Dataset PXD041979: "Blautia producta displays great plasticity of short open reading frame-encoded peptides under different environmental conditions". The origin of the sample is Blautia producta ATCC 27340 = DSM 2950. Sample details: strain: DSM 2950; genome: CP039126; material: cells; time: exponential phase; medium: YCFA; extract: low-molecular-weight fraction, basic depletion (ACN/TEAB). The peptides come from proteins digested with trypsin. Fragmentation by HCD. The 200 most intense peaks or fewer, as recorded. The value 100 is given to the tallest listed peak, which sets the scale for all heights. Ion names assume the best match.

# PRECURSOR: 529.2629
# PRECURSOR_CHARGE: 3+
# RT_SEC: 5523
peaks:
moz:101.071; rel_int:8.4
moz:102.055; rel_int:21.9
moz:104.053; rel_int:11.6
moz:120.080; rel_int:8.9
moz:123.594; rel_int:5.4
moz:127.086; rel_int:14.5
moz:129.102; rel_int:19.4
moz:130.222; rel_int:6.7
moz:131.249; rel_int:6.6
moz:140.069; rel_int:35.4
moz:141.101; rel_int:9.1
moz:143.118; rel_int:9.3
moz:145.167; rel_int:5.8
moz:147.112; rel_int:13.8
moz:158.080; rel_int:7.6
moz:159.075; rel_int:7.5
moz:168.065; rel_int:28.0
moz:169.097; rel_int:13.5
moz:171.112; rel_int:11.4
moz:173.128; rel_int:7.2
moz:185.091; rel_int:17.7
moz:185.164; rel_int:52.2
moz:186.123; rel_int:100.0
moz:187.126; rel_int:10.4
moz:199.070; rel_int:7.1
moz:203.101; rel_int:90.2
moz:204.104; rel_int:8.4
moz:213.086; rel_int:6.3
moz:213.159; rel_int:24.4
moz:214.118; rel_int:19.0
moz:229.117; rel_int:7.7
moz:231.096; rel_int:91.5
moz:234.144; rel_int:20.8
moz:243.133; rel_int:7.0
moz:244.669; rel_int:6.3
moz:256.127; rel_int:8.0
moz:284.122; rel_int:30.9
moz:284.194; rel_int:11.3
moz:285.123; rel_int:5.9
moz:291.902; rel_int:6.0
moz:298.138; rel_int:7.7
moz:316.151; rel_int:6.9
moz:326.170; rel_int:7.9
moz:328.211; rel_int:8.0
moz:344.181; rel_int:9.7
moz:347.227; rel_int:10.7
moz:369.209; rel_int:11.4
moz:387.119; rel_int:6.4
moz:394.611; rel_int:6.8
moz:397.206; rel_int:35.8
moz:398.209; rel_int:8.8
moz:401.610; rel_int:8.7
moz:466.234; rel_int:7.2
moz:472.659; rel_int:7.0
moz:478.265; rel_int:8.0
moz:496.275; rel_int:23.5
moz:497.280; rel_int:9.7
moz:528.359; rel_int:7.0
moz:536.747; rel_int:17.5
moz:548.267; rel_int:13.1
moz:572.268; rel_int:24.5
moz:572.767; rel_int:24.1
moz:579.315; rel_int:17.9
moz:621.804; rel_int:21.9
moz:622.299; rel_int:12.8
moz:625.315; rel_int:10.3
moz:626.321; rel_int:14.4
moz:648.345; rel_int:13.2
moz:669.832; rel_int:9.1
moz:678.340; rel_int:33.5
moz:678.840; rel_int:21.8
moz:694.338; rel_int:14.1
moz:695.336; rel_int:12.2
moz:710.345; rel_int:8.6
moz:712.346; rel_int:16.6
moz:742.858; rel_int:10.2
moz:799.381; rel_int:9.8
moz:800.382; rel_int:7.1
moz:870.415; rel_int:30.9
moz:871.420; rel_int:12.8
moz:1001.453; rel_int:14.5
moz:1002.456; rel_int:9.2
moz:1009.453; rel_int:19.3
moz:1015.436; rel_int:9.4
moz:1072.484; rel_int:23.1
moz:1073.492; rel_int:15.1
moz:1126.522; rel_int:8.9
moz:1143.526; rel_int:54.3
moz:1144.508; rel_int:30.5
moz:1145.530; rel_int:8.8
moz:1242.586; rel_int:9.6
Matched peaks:
y1: 147.112
y2: 234.144
y3: 347.227
y6: 648.345
y7: 799.381
y8: 870.415
y9: 1001.453
y10: 1072.484
y10²⁺: 536.747
y11: 1143.526
y11²⁺: 572.268
y12: 1242.586
y12²⁺: 621.804
y13²⁺: 678.340
y14²⁺: 742.858
b2: 231.096
b3: 344.181
b10: 1009.453
y1-H2O: 129.102
y13-NH3²⁺: 669.832
b2-H2O: 213.086
b3-H2O: 326.170
b5-H2O: 496.275
a2: 203.101
internal VA-CO: 143.118
internal VA: 171.112
internal LV-CO: 185.164
internal LV: 213.159
internal EL: 243.133
internal LVA: 284.194
imm E: 102.055
imm M: 104.053
a2 13C: 204.104
b5-H2O 13C: 497.280
y11²⁺ 13C: 572.767
y13²⁺ 13C: 678.840
y7 13C: 800.382
y8 13C: 871.420
y9 13C: 1002.456
y10 13C: 1073.492
Possible peptides:
- TELVAAMAEATELSK + a sodium ion in place of a proton (+21.982 Da) (site open) (0.90)